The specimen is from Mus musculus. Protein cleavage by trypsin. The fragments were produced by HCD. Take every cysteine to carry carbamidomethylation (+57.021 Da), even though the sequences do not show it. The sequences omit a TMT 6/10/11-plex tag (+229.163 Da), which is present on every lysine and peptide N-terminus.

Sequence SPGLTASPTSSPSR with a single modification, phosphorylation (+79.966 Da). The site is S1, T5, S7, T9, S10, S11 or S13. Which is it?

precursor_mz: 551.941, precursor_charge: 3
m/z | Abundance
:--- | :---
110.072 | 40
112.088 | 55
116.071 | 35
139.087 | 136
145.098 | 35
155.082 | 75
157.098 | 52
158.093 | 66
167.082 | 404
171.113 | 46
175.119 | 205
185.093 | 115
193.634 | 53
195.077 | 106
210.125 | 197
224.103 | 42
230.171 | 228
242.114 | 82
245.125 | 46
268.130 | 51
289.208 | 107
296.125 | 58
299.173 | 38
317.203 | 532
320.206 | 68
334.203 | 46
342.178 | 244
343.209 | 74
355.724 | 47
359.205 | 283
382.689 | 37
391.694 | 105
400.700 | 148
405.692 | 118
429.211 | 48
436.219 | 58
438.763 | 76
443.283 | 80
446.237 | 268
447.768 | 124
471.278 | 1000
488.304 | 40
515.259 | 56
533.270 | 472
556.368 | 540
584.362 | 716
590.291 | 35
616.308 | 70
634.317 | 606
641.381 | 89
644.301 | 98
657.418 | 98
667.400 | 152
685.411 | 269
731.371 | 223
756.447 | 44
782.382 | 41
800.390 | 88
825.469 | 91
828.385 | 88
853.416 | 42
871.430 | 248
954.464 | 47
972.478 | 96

What is seen for b5 at 685.411 and b6 at 756.447 fits S7 and does not fit T5. When tested against y6 at 634.317 and y7 at 731.371, the placement at S7 holds and the placement at T9 does not. The assignment to S7 agrees with y5 at 533.270, y6 at 634.317 and y7 at 731.371, while the assignment to S10 does not. Site assignment: S7 (SPGLTAS(+79.97)PTSSPSR).

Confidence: 0.99
Peaks accounted for: imm R-NH3 112.088 | int. PG 155.082 | int. SP-CO 157.098 | y1-NH3 158.093 | int. SP-H2O 167.082 | int. GL 171.113 | y1 175.119 | int. SP 185.093 | cleaved tag 230.171 | y2-NH3 245.125 | a1 289.208 | b1 317.203 | y3-NH3 342.178 | y3 359.205 | y8-H3PO4++ 400.700 | y4-NH3 429.211 | y9-H3PO4++ 436.219 | a3 443.283 | y4 446.237 | b3 471.278 | y5-H2O 515.259 | y5 533.270 | a4 556.368 | b4 584.362 | y6-H2O 616.308 | y6 634.317 | a5 657.418 | b5-H2O 667.400 | b5 685.411 | y7 731.371 | b6 756.447 | y8-H3PO4 800.390 | b7-H3PO4 825.469 | y9-H3PO4 871.430 | y10-H3PO4 972.478